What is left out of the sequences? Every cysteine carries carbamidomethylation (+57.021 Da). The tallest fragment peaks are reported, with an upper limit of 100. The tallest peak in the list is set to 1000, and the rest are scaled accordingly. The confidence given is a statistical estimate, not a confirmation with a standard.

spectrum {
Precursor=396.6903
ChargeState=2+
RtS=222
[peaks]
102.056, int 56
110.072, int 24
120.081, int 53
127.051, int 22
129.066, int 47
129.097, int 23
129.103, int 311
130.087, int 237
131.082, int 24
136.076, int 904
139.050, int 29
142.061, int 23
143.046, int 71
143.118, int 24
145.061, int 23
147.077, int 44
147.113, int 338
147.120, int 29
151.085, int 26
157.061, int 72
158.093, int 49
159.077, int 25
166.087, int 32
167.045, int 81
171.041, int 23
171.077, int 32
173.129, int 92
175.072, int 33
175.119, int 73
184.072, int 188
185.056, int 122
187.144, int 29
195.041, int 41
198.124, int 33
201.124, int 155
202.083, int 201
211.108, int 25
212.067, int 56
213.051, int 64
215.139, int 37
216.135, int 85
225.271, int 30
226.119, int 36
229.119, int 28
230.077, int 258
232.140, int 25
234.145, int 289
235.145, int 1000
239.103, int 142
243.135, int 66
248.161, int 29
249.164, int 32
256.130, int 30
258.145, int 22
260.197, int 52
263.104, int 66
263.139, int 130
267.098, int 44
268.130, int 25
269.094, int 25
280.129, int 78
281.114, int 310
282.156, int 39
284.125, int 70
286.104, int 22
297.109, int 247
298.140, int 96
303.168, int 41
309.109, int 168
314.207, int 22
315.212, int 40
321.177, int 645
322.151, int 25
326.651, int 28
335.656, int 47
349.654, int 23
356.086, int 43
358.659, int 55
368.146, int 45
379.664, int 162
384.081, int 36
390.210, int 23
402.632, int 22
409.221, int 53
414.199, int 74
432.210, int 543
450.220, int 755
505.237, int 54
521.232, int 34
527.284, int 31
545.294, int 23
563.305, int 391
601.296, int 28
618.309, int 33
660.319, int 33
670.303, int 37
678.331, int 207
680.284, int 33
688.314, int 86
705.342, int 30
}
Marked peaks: 147.11 [y(1) +K]; 234.15 [y(2) +S]; 321.18 [y(3) +S]; 450.22 [y(4) +E]; 563.31 [y(5) +I]; 282.16 [y(5)^2+]; 678.33 [y(6) +D]; 230.08 [b(2) +ND]; 129.10 [y(1)-H2O]; 130.09 [y(1)-NH3]; 216.14 [y(2)-H2O]; 303.17 [y(3)-H2O]; 432.21 [y(4)-H2O]; 545.29 [y(5)-H2O]; 660.32 [y(6)-H2O]; 212.07 [b(2)-H2O]; 213.05 [b(2)-NH3]; 202.08 [a(2)]; 102.06 [Imm-E]
Potential peptides:
#1 NDIESSK (0.99)
PTMs: none; Precursor error: -0.1 ppm; Matched intensity: 42%; Precursor neutral mass: 791.366 Da; Residues the ladder does not order: none

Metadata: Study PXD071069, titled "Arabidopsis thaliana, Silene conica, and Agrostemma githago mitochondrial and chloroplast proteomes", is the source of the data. The sample: organism: Arabidopsis thaliana; strain: Col-0; material: purified chloroplasts from rosette leaves; time: about 9 weeks after sowing; medium: potting mix, short day (10 h light); extract: PreOmics iST lysis, S-trap tryptic digest. Proteins were subjected to digestion with trypsin. Note that the data were acquired on Q Exactive HF with HCD fragmentation.